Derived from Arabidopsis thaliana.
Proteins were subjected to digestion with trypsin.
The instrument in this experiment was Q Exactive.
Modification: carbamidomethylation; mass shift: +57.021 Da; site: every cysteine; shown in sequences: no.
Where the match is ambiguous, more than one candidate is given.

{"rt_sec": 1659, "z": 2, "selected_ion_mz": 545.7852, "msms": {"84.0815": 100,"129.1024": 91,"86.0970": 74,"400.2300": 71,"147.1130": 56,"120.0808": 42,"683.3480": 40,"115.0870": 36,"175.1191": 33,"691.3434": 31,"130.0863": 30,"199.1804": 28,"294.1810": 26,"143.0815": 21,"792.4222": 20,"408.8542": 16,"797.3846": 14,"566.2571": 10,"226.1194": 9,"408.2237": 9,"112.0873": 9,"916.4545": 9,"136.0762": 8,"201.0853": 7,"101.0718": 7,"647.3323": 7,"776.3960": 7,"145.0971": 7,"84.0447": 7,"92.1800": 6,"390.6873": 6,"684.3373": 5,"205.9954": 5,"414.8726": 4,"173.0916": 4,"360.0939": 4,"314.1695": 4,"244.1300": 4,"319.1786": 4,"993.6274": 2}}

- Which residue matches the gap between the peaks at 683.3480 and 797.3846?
  Delta = 114.0366; match: asparagine (N) (residue mass 114.0429).

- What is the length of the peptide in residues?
  Residues: 9.

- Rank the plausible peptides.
  RKDPADNFK
Confidence: 98%

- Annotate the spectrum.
  imm(K-17) 84.0815, imm(R-17) 112.0873, imm(F) 120.0808, y(1)-18 129.1024, y(1)-17 130.0863, y(1) 147.1130, y(2) 294.1810, b(7)-17^2 390.6873, b(3) 400.2300, y(3) 408.2237, b(6) 683.3480, y(6) 691.3434, b(7) 797.3846, y(8)-18 916.4545

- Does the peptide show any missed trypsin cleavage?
  Yes, 2: after R1 and K2.

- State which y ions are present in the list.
  y1, y2, y3 and y6.